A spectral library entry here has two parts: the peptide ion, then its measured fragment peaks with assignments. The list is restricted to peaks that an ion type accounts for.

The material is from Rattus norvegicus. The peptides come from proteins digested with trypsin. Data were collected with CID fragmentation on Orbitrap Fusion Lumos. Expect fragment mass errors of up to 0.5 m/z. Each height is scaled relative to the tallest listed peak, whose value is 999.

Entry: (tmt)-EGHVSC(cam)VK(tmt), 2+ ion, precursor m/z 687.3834
x=331.21 | RelativeIntensity=118 | assignment=a1
x=359.23 | RelativeIntensity=240 | assignment=b1
x=376.31 | RelativeIntensity=346 | assignment=y1
x=416.18 | RelativeIntensity=158 | assignment=b2
x=475.32 | RelativeIntensity=124 | assignment=y2
x=508.31 | RelativeIntensity=53 | assignment=y7(2+)
x=525.31 | RelativeIntensity=136 | assignment=a3
x=553.25 | RelativeIntensity=425 | assignment=b3
x=635.34 | RelativeIntensity=208 | assignment=y3
x=652.33 | RelativeIntensity=528 | assignment=b4
x=678.37 | RelativeIntensity=714 | assignment=prec-H2O(2+)
x=721.40 | RelativeIntensity=83 | assignment=b5-H2O
x=722.41 | RelativeIntensity=999 | assignment=y4
x=723.27 | RelativeIntensity=59 | assignment=y4 13C
x=739.34 | RelativeIntensity=102 | assignment=b5
x=821.49 | RelativeIntensity=463 | assignment=y5
x=899.39 | RelativeIntensity=141 | assignment=b6
x=958.51 | RelativeIntensity=189 | assignment=y6
x=970.52 | RelativeIntensity=85 | assignment=a7
x=998.50 | RelativeIntensity=277 | assignment=b7
x=1015.59 | RelativeIntensity=543 | assignment=y7
x=1016.58 | RelativeIntensity=151 | assignment=y7 13C
Confidence in the match: near certain

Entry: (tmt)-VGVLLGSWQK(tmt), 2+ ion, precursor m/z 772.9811
x=376.31 | RelativeIntensity=247 | assignment=y1
x=485.27 | RelativeIntensity=395 | assignment=b3
x=598.31 | RelativeIntensity=393 | assignment=b4
x=690.36 | RelativeIntensity=288 | assignment=y3
x=711.54 | RelativeIntensity=488 | assignment=b5
x=763.76 | RelativeIntensity=999 | assignment=prec-H2O(2+)
x=834.27 | RelativeIntensity=604 | assignment=y5
x=855.66 | RelativeIntensity=333 | assignment=b7
x=947.56 | RelativeIntensity=539 | assignment=y6
x=1060.62 | RelativeIntensity=456 | assignment=y7
x=1216.67 | RelativeIntensity=294 | assignment=y9
Confidence in the match: near certain

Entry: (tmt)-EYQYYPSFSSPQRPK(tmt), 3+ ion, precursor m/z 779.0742
x=376.27 | RelativeIntensity=338 | assignment=y1
x=427.94 | RelativeIntensity=197 | assignment=y5(2+)
x=473.16 | RelativeIntensity=289 | assignment=y2
x=522.17 | RelativeIntensity=248 | assignment=b2
x=622.26 | RelativeIntensity=179 | assignment=a3
x=650.33 | RelativeIntensity=397 | assignment=b3
x=680.42 | RelativeIntensity=999 | assignment=y10(2+)
x=740.41 | RelativeIntensity=193 | assignment=y4-NH3
x=761.97 | RelativeIntensity=876 | assignment=y11(2+)
x=813.33 | RelativeIntensity=705 | assignment=b4
x=837.51 | RelativeIntensity=245 | assignment=y5-NH3
x=843.42 | RelativeIntensity=182 | assignment=y12(2+)
x=907.66 | RelativeIntensity=321 | assignment=y13(2+)
x=941.66 | RelativeIntensity=294 | assignment=y6
x=976.42 | RelativeIntensity=964 | assignment=b5
x=977.35 | RelativeIntensity=188 | assignment=b5 13C
x=989.21 | RelativeIntensity=664 | assignment=y14(2+)
x=1359.77 | RelativeIntensity=534 | assignment=y10
x=1481.60 | RelativeIntensity=290 | assignment=b10
Confidence in the match: near certain